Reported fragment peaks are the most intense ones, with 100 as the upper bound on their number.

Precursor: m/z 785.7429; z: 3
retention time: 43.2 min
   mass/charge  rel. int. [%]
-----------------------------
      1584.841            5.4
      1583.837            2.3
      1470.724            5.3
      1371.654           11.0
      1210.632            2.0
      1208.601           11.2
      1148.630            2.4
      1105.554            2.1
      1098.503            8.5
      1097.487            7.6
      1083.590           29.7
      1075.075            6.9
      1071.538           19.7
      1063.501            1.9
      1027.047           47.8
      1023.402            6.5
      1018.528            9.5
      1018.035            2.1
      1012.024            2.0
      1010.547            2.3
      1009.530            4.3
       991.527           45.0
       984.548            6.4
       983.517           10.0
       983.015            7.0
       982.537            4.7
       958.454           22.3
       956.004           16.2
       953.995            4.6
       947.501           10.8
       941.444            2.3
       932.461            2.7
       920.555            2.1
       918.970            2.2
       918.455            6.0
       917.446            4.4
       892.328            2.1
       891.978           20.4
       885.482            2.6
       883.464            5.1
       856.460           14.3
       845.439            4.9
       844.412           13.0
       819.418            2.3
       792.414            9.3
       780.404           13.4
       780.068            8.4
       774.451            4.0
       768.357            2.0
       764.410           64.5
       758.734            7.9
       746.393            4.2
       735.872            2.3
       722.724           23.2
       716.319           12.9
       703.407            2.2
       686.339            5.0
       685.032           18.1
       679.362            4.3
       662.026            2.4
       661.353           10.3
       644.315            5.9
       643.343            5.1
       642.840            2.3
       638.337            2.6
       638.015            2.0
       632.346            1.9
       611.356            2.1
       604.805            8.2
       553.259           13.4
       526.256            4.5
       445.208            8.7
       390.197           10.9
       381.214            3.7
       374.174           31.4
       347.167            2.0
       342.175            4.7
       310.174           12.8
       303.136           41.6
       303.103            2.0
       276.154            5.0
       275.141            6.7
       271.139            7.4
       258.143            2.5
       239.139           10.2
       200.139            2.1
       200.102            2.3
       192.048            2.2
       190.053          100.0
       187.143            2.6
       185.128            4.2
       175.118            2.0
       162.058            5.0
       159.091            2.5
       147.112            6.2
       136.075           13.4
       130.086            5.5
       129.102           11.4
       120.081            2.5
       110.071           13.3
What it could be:
1. [+42.0106]-M[+15.9949]IAAQAKLVYHLNKYYNEK	99%
Chemical formula: C108H167N27O30S
Mass error: -1.0 ppm
Matched intensity: 86%
Cleavages seen: 18 of 18
Species: Homo sapiens
Precursor neutral mass: 2354.207 Da
Order taken from the database: none
What each peak is:
- immonium H, 110.071
- y1-H2O+, 129.102
- y1-NH3+, 130.086
- immonium Y, 136.075
- y1+, 147.112
- a1+, 162.058
- internal-IA, 185.128
- b1+, 190.053
- internal-AQ, 200.102
- internal-AK, 200.139
- b2-CH4SO+, 239.139
- y2-H2O+, 258.143
- internal-AAQ, 271.139
- a2+, 275.141
- y2+, 276.154
- b2+, 303.136
- b3-CH4SO+, 310.174
- internal-AAQA, 342.175
- b3+, 374.174
- b4-CH4SO+, 381.214
- y3+, 390.197
- b4+, 445.208
- y4+, 553.259
- y9++, 604.805
- b11++, 642.840
- b6+, 644.315
- y16+++, 661.353
- y17+++, 685.032
- y10++, 686.339
- y5+, 716.319
- y18+++, 722.724
- y11++, 735.872
- precursor-CH4SO+++, 764.410
- precursor-NH3+++, 780.068
- precursor-NH3+++ isotope, 780.404
- y12++, 792.414
- y6+, 844.412
- y13++, 856.460
- y14-NH3++, 883.464
- b8+, 885.482
- y14++, 891.978
- b9-CH4SO+, 920.555
- y7-NH3+, 941.444
- y15-NH3++, 947.501
- y15++, 956.004
- y7+, 958.454
- y16-H2O++, 982.537
- y16-NH3++, 983.015
- b16++, 983.517
- b9+, 984.548
- y16++, 991.527
- y17-H2O++, 1018.035
- y17-NH3++, 1018.528
- y17++, 1027.047
- y8+, 1071.538
- y18-NH3++, 1075.075
- y18++, 1083.590
- y9+, 1208.601
- y10+, 1371.654
- y11+, 1470.724
- y12+, 1583.837

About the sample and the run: The sample derives from Homo sapiens. Peptides were generated by digestion with trypsin. Tandem mass spectra were obtained by HCD.